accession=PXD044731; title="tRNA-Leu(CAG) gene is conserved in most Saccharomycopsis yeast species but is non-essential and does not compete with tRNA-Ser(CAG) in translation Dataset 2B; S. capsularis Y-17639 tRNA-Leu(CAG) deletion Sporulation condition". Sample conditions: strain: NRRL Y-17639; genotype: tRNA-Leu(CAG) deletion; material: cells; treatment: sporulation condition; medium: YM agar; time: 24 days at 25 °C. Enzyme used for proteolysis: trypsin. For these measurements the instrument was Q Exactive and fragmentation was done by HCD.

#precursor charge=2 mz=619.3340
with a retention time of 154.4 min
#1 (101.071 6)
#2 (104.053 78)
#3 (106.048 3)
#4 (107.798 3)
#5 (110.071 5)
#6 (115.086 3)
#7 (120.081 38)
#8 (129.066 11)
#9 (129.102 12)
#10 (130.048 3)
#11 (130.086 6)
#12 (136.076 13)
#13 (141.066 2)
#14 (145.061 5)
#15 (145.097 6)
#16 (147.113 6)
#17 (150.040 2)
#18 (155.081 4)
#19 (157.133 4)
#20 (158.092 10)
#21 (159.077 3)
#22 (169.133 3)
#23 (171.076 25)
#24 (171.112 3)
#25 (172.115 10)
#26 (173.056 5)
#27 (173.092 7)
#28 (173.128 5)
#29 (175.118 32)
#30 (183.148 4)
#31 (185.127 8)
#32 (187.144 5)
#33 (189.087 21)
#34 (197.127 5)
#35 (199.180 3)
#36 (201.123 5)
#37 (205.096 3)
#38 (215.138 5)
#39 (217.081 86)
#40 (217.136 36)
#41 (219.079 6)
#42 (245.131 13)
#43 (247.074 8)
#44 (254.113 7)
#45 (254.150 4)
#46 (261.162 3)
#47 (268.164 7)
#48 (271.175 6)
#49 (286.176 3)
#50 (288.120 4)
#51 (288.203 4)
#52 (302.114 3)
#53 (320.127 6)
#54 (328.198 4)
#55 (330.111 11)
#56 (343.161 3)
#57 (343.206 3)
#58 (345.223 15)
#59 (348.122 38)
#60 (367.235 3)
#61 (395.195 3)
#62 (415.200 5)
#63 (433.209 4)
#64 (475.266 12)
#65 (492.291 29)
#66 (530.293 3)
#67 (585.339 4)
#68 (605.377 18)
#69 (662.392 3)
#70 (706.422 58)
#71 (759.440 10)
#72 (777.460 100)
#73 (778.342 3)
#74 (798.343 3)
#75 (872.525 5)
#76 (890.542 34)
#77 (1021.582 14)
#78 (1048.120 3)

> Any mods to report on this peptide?
No modifications to list.

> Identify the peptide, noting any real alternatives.
TDMLATIFGLR
How sure: confident

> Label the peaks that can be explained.
imm(M)	104.053
imm(F)	120.081
AT-CO internal	145.097
AT-H2O internal	155.081
LA-CO internal	157.133
y1-NH3	158.092
GL internal	171.112
AT internal	173.092
y1	175.118
LA internal	185.127
TI-CO internal	187.144
a2	189.087
TI-H2O internal	197.127
FG internal	205.096
TI internal	215.138
b2	217.081
ML-CO internal	217.136
DM-CO internal	219.079
ML internal	245.131
DM internal	247.074
LAT-H2O internal	268.164
y2-NH3	271.175
LAT internal	286.176
y2	288.203
a3	320.127
y3-NH3	328.198
b3-H2O	330.111
y3	345.223
b3	348.122
y4-NH3	475.266
y4	492.291
y5	605.377
y6	706.422
y7	777.460
y8-H2O	872.525
y8	890.542
y9	1021.582

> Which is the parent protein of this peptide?
ATP-binding cassette transporter (DASC09_022050, A0AAV5QKJ3, Saccharomycopsis crataegensis), residues 268 to 278 (other genes whose proteins hold it: 2).

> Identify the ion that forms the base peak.
You are looking at y7 at m/z 777.460, which corresponds to the last 7 residues (ATIFGLR), charge 1+.

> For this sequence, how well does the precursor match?
Since the calculated m/z is 619.3341, the error works out to -0.2 ppm.